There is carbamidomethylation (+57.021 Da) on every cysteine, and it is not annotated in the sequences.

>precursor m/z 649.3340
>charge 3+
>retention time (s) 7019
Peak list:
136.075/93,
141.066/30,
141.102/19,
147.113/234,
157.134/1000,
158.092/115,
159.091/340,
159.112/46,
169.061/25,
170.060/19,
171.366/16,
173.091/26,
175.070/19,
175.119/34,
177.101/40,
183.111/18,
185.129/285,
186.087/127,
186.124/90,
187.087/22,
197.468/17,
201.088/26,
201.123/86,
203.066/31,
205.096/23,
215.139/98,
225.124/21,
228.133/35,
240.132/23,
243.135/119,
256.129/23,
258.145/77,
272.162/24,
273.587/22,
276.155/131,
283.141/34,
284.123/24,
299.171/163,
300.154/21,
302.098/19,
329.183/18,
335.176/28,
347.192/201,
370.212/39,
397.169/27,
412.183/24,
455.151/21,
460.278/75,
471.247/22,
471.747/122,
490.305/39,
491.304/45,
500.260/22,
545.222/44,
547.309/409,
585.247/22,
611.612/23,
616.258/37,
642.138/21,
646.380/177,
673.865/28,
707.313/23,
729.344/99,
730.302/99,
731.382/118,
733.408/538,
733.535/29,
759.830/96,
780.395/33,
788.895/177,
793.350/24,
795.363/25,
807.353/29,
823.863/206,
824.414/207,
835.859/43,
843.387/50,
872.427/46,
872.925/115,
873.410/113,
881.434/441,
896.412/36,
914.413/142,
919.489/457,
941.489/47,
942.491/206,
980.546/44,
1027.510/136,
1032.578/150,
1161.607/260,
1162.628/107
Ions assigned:
147.113,y1
157.134,a2
158.092,internal NA-CO
159.091,imm(W)
173.091,internal AE-CO
183.111,internal SL-H2O
185.129,b2
186.087,internal NA
186.124,internal GK
201.088,internal AE
201.123,internal SL
215.139,internal EI-CO
225.124,internal EI-H2O
228.133,internal LN
243.135,internal EI
258.145,y2-H2O
272.162,internal SLA
276.155,y2
299.171,b3
302.098,internal ADD
329.183,y3-H2O
347.192,y3
370.212,b4
460.278,y4
547.309,y5
646.380,y6
673.865,y12++
731.382,y13++
733.408,y7
788.895,y14++
824.414,y15++
872.427,y16-H2O++
872.925,y16-NH3++
881.434,y16++
896.412,b9-H2O
914.413,b9
919.489,y8
1027.510,b10
1032.578,y9
1161.607,y10
Potential peptides:
- ALNADDGKEIWSVSLAEK	0.99
Formula: C85H136N22O30
Calculated mass: 1944.9793 Da
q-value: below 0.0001
Observed mass: 1944.980 Da

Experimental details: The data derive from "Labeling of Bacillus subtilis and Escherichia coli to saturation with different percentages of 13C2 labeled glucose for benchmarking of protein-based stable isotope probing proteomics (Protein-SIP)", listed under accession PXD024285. The study covers Escherichia coli and Bacillus subtilis subsp. subtilis 6051-HGW. Conditions of this sample: strain: K12; material: cells; medium: M9 minimal medium with glucose; treatment: glucose-2-13C labeling; dose: 0% 13C2 glucose (natural abundance). Proteins were proteolysed with trypsin. MS2 spectra: HCD, acquired on Q Exactive Plus.